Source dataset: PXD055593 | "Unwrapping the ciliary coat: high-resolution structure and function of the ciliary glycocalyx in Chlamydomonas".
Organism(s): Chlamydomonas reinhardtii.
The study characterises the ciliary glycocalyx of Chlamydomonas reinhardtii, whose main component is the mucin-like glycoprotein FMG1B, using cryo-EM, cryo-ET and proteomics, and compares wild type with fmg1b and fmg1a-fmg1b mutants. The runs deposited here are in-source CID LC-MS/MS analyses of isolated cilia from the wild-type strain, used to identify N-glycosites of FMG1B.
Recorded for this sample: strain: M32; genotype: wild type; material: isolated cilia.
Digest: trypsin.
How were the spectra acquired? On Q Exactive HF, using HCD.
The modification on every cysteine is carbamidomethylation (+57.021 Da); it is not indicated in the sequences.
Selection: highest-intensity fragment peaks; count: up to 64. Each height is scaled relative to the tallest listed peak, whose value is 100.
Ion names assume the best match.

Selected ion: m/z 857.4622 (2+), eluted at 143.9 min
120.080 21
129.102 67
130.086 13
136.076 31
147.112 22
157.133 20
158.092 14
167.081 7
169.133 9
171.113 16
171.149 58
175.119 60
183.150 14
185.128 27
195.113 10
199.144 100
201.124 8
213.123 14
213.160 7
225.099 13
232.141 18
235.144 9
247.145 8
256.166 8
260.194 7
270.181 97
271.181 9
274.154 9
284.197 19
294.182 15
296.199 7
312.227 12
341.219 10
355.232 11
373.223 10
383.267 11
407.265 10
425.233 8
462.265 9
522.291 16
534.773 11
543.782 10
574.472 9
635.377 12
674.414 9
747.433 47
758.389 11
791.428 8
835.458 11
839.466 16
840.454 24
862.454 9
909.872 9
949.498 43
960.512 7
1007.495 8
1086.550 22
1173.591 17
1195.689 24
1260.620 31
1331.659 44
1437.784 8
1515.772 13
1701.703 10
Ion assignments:
175.119: y1
462.265: y4
747.433: y7
862.454: y8
949.498: y9
1086.550: y10
543.782: y10^2
1173.591: y11
1260.620: y12
1331.659: y13
1515.772: y15
758.389: y15^2
199.144: b2
270.181: b3
383.267: b4
158.092: y1-NH3
271.181: y2-NH3
534.773: y10-H2O^2
171.149: a2
157.133: internal AL-CO
171.113: internal VA
185.128: internal AL
201.124: internal LS
225.099: internal SH
256.166: internal ALA
284.197: internal VAL
355.232: internal VALA
Matches:
  VVALASSHSDATLSSLR | 0.99
PTMs: none
Elemental formula: C72H124N22O26
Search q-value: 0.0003
Observed mass: 1712.910 Da
Cleavage: one end was not made by the enzyme
Residues whose order the peaks leave open: A11-L13, S14-L16